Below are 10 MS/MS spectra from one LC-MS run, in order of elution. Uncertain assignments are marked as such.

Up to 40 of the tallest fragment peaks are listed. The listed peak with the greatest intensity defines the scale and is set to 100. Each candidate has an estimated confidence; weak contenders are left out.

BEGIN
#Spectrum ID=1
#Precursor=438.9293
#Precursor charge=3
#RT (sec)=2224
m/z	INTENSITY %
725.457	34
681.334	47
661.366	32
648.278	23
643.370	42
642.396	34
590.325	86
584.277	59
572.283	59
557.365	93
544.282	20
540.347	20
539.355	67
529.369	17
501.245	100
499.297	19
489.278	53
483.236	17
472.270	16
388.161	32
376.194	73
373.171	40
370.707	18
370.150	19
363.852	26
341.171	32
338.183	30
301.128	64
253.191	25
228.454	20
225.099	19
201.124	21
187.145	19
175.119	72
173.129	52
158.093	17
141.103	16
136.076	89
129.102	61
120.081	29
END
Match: KLDIKVETVNR - possible
Observed mass: 1313.766 Da
Fragment annotation:
158.093 y1-NH3+
175.119 y1+
489.278 y4+
Probable co-eluting peptide: YHSLAPM(ox)YYR, charge 3, m/z 439.54; its peaks: b2+ 301.128, y2+ 338.183, b3+ 388.161, b4+ 501.245, b5+ 572.283, y4+ 648.278

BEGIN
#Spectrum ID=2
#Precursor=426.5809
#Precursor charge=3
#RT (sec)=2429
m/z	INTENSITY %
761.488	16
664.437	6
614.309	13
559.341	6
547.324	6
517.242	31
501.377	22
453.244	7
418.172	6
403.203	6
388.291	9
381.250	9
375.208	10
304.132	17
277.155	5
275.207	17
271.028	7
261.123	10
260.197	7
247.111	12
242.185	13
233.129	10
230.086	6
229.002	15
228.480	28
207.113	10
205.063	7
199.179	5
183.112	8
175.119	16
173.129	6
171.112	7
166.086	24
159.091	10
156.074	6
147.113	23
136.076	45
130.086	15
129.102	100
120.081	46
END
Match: VM(ox)GVNPYILKK - confident
Matched intensity: 58% | Observed mass: 1276.721 Da | Order not shown by the fragments: V1-M2
Fragment annotation:
129.102 y1-H2O+
130.086 y1-NH3+
136.076 imm. Y
147.113 y1+
183.112 b2-CH4SO+
247.111 b2+
275.207 y2+
304.132 b3+
375.208 a4+
381.250 y6++
388.291 y3+
403.203 b4+
418.172 internal M(ox)GVN
453.244 b5-CH4SO+
501.377 y4+
517.242 b5+
664.437 y5+
761.488 y6+

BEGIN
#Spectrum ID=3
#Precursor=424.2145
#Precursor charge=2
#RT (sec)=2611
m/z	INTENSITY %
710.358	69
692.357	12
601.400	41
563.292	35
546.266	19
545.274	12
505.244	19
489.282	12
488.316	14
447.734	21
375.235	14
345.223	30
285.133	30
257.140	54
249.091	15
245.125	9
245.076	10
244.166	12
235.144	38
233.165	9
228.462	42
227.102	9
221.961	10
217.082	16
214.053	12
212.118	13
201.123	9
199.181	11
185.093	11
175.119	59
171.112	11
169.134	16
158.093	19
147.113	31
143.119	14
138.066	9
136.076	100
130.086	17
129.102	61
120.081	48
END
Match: HFGMLSR - likely
Observed mass: 846.414 Da
Fragment annotation:
120.081 imm. F
158.093 y1-NH3+
175.119 y1+
245.125 y2-NH3+
257.140 a2+
285.133 b2+
375.235 y3+
546.266 y5-NH3+
563.292 y5+
692.357 y6-H2O+
710.358 y6+

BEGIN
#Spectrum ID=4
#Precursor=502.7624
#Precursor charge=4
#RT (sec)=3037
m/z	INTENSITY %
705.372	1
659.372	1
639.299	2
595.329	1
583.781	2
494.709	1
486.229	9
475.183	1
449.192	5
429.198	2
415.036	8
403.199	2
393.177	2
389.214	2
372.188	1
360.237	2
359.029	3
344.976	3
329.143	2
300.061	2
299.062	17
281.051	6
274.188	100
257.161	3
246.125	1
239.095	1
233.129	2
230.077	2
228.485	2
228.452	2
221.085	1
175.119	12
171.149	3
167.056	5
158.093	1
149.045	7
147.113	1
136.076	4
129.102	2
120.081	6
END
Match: VVPYAAIQFSAHEEYKR - possible
Observed mass: 2007.020 Da
Fragment annotation:
120.081 imm. F
136.076 imm. Y
158.093 y1-NH3+
171.149 a2+
175.119 y1+
583.781 y9++
595.329 y4+
639.299 y10-NH3++

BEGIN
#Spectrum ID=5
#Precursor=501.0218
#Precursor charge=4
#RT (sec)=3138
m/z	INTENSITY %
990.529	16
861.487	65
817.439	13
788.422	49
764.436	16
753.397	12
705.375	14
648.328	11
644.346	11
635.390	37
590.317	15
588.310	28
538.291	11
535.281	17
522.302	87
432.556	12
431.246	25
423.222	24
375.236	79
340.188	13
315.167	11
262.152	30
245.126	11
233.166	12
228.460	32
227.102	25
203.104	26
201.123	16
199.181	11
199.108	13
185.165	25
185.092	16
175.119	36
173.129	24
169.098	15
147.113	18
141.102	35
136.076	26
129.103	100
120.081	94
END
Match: APSLKEAEGKEPELFLSR - confident
Matched intensity: 59% | Observed mass: 2000.058 Da | Order not shown by the fragments: A1-P2, S3-K10
Fragment annotation:
120.081 imm. F
141.102 a2+
169.098 b2+
173.129 internal SL-CO
175.119 y1+
185.092 internal PS
199.108 internal EP-CO
201.123 internal SL
227.102 internal EP
245.126 y2-NH3+
262.152 y2+
315.167 internal EGK
340.188 internal PEL
375.236 y3+
431.246 y7++
522.302 y4+
635.390 y5+
764.436 y6+
861.487 y7+
990.529 y8+

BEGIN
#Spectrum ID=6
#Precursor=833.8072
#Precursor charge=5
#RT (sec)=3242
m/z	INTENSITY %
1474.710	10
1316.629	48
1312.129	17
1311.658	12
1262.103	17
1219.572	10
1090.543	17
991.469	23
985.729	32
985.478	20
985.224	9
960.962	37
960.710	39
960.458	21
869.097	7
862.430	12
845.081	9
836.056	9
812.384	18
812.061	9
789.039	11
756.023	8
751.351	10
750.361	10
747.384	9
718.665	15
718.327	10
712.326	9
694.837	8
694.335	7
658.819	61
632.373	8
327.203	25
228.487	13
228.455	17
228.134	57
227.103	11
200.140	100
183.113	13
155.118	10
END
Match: NLVGETNEETSMRNPDRPTHLSLVSAPEVEDDSLERK - probable
Matched intensity: 50% | Observed mass: 4164.000 Da | Order not shown by the fragments: N1-L2, G4-V24, S33-K37
Fragment annotation:
200.140 a2+
227.103 internal PE
228.134 b2+
327.203 b3+
632.373 y5+
658.819 y11++
694.335 y12++
694.837 y12++ isotope
862.430 y7+
991.469 y8+
1090.543 y9+
1219.572 y10+
1316.629 y11+
1474.710 y13+

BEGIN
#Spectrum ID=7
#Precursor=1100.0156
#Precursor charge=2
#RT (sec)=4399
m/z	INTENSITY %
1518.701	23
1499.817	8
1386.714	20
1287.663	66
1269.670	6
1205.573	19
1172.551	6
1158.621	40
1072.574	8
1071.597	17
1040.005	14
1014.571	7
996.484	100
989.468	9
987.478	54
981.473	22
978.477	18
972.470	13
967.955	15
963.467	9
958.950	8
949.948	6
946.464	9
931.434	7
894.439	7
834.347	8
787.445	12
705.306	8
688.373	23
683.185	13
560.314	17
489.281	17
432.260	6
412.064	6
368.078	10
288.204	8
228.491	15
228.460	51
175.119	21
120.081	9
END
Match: unknown
Observed mass: 2198.017 Da

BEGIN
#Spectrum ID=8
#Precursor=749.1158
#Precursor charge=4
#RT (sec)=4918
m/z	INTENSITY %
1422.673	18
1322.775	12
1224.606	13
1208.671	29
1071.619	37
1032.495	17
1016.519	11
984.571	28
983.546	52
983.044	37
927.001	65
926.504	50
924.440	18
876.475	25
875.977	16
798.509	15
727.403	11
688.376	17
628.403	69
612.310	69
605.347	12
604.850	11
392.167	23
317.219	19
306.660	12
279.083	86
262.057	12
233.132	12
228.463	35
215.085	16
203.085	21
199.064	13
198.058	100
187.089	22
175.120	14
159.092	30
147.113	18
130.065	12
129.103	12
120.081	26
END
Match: none found
Observed mass: 2992.434 Da
Several fragments fit a peptide of similar m/z: M(ox)MITSQDVLHSWAVPTLGLK, charge 3, m/z 748.39; its peaks: y1+ 147.113, b2+ 279.083, y3+ 317.219, b3+ 392.167, y6+ 628.403, y8+ 798.509, y10+ 1071.619, y11+ 1208.671

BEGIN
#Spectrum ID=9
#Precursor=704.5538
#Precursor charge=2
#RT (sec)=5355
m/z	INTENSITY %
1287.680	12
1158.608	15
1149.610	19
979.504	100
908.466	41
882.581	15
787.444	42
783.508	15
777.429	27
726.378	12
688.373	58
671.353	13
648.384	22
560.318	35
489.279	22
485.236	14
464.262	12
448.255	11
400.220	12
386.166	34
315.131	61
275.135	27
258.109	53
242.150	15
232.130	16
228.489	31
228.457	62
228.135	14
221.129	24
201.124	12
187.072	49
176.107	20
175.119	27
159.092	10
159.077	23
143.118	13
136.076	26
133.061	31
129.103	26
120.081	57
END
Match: no peptide assigned
Observed mass: 1407.093 Da

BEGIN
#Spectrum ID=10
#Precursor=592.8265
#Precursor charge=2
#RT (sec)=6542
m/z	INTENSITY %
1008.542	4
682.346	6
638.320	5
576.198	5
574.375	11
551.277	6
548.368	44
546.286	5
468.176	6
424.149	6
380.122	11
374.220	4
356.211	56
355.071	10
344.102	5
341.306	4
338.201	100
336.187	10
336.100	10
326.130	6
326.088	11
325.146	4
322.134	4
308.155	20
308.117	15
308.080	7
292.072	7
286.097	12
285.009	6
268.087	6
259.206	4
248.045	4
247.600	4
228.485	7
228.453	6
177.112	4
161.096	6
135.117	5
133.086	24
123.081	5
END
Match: not identified
Observed mass: 1183.638 Da

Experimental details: Taxonomy: Homo sapiens. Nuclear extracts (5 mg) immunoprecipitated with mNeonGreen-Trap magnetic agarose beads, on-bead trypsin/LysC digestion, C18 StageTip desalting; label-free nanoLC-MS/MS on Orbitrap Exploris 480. Sample conditions: strain: HEK-293T; material: nuclear extract; extract: mNeonGreen-Trap immunoprecipitation. Proteins were digested with trypsin. Tandem mass spectra were obtained on Orbitrap Exploris 480 by means of HCD fragmentation.